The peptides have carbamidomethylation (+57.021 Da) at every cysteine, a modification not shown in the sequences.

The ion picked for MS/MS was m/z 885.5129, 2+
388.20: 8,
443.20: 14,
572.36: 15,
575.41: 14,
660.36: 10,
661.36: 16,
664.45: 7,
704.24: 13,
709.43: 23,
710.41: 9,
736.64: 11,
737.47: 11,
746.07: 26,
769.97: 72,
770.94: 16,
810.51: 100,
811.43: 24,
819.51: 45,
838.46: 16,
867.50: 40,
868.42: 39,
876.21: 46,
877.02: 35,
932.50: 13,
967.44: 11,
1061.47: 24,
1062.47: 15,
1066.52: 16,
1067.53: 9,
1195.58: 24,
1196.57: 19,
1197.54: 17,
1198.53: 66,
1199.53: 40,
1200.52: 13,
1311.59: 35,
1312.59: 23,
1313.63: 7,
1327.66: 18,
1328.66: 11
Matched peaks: 443.20 y3 +YEK[Label:2H(4)], 575.41 y4 +K[Label:2H(4)], 704.24 y5 +E, 932.50 y7 +EV, 1061.47 y8 +E, 1198.53 y9 +H, 1311.59 y10 +I, 769.97 y12++ +NI, 572.36 b5, 709.43 b6 +H, 838.46 b7 +E, 967.44 b8 +E, 1066.52 b9 +V, 1195.58 b10 +E, 1327.66 b11 +K[Label:2H(4)], 664.45 b11++, 746.07 b12++ +Y, 810.51 b13++ +E, 876.21 precursor-H2O++, 710.41 b6 13C, 1062.47 y8 13C, 1067.53 b9 13C, 1196.57 b10 13C, 1199.53 y9 13C, 1312.59 y10 13C, 1328.66 b11 13C
Leading candidate: VK[Label:2H(4)]NIIHEEVEK[Label:2H(4)]YEK[Label:2H(4)] (prob. 98%)
PTMs: a SILAC label on K2, a SILAC label on K11 and a SILAC label on K14; Elemental formula: C79H116[2H]12N20O25; Precursor mass error: -0.0 ppm; Explained intensity: 70%; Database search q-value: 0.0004; Taxon: Homo sapiens; Neutral mass: 1769.011 Da; Stretches of unproven order: V1-K2, N3-I4

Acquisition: Sampled organism(s): Homo sapiens. Sample details: strain: 293T; material: cell lysate; extract: streptavidin affinity purification. Digestion protease: trypsin. Recorded on LTQ Orbitrap Velos. Expect fragment mass errors of up to 0.5 m/z.